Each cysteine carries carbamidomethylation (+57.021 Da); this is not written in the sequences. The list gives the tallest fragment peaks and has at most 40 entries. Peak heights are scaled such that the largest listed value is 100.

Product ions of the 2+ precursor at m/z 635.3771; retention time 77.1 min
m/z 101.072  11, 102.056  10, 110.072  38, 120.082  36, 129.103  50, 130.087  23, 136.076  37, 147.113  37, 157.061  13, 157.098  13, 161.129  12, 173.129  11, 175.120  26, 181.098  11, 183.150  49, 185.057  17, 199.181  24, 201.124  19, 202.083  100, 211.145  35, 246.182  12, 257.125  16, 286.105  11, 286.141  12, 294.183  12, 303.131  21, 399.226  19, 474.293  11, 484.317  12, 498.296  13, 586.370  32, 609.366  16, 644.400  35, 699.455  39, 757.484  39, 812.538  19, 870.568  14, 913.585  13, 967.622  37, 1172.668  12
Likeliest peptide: SNTPIIGLDLVK [very strong, 99%]
Calculated mass: 1268.7340 Da
Explained intensity: 48%
Bonds covered: 8 of 11
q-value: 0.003
Precursor neutral mass: 1268.740 Da
Identified fragments:
m/z 101.072  11 ?, 102.056  10 ?, 110.072  38 ?, 120.082  36 ?, 129.103  50 y(1)-H2O, 130.087  23 y(1)-NH3, 136.076  37 ?, 147.113  37 y(1), 157.061  13 ?, 157.098  13 ?, 161.129  12 ?, 173.129  11 ?, 175.120  26 ?, 181.098  11 ?, 183.150  49 ?, 185.057  17 b(2)-NH3, 199.181  24 ?, 201.124  19 ?, 202.083  100 b(2), 211.145  35 ?, 246.182  12 y(2), 257.125  16 ?, 286.105  11 b(3)-NH3, 286.141  12 internal-GLD, 294.183  12 ?, 303.131  21 b(3), 399.226  19 internal-IGLD, 474.293  11 y(4), 484.317  12 y(9)(2+), 498.296  13 ?, 586.370  32 ?, 609.366  16 internal-PIIGLD, 644.400  35 y(6), 699.455  39 ?, 757.484  39 y(7), 812.538  19 ?, 870.568  14 y(8), 913.585  13 ?, 967.622  37 y(9), 1172.668  12 ?

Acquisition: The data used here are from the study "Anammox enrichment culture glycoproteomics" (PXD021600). Species listed for the study: Candidatus Kuenenia stuttgartensis and Candidatus Brocadia sapporoensis. Recorded for this sample: material: enrichment culture biomass. The digest was prepared with trypsin. Precursors were fragmented using HCD; instrument: Q Exactive.